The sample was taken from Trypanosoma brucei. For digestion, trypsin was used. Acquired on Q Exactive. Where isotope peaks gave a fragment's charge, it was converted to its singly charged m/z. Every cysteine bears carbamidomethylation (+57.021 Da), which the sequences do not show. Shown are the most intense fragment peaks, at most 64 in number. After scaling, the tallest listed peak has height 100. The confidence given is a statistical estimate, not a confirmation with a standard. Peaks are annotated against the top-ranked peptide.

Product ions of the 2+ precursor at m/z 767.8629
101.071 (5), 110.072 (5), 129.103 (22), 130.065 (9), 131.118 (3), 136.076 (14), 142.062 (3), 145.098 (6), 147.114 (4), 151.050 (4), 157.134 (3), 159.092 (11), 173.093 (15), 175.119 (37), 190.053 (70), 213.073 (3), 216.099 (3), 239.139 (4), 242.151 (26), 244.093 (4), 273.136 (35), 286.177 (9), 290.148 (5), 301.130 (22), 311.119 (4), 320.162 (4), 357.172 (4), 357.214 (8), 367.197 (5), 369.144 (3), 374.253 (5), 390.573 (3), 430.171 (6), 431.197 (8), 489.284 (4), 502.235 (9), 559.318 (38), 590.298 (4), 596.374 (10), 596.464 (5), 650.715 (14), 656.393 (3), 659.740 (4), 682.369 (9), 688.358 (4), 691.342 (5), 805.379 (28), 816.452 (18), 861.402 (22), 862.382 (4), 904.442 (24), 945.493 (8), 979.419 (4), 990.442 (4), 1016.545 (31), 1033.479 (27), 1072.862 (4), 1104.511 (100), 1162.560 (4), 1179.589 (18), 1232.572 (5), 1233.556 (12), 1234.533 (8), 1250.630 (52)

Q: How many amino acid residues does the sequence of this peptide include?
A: The peptide is 13 residues long.

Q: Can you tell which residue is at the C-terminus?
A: Arginine (R)

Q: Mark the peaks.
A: 101.07 immonium Q, 175.12 y1+, 190.05 b1+, 239.14 b2-CH4SO+, 367.20 b3-CH4SO+, 374.25 y3+, 431.20 b3+, 489.28 y4+, 502.24 b4+, 691.34 y6+, 805.38 y7+, 904.44 y8+, 1033.48 y9+, 1104.51 y10+, 1232.57 y11+

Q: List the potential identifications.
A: [Acetyl]-M[Oxidation]LQAEVNSDDKAR, secure, 99%

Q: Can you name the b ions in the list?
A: b1, b3 and b4.

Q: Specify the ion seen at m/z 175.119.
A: m/z 175.119 is y1+: the last residue (R), charge 1+.

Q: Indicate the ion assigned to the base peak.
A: m/z 1104.511 is due to y10+, that is, the last 10 residues (AEVNSDDKAR), charge 1+.

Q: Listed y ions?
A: y1, y3, y4, y6, y7, y8, y9, y10 and y11.